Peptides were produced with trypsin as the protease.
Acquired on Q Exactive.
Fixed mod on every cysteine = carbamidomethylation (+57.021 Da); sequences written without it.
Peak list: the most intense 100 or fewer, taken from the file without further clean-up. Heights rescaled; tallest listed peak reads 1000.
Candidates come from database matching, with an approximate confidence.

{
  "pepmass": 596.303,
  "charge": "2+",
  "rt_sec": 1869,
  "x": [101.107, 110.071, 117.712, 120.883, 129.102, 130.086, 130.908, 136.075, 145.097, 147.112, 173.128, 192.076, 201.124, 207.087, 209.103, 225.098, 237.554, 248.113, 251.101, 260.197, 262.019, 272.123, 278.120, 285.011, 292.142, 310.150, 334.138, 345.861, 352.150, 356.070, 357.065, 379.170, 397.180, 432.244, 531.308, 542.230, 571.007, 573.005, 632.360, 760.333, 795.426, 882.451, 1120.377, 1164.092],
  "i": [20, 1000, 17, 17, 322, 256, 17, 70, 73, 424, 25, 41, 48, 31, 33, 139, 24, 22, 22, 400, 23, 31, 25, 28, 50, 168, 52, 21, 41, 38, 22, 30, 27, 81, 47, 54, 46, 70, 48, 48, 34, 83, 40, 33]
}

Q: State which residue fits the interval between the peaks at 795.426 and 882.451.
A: They sit 87.025 apart, and that matches serine (S) (residue mass 87.032).

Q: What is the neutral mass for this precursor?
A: Applying (m/z − 1.00728) × 2 yields 1190.591 Da.

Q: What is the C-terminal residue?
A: It is lysine (K).

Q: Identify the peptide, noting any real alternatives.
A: TAHSYTVGDLK
Confidence: 99%
Competing matches: none close

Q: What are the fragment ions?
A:
H immonium: 110.071
y1: 147.112
y2: 260.197
y1-H2O: 129.102
y1-NH3: 130.086
b3: 310.150
internal HS: 225.098
y8: 882.451
y4: 432.244
a2: 145.097
Y immonium: 136.075
b5-H2O: 542.230
internal SYT-H2O: 334.138
b3-H2O: 292.142
internal TV: 201.124
y6: 632.360
y5: 531.308
internal SYT: 352.150
y7: 795.426
internal AH: 209.103
internal HS-H2O: 207.087
internal VGD: 272.123
b4-H2O: 379.170
b4: 397.180
internal TV-CO: 173.128
internal SY: 251.101
K immonium: 101.107

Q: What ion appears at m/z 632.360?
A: m/z 632.360 corresponds to y6, i.e. the last 6 residues (TVGDLK), charge 1+.

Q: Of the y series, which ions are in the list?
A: y1, y2, y4, y5, y6, y7 and y8.

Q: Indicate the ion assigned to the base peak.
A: Ion H immonium is the peak at m/z 110.071: the immonium ion of histidine.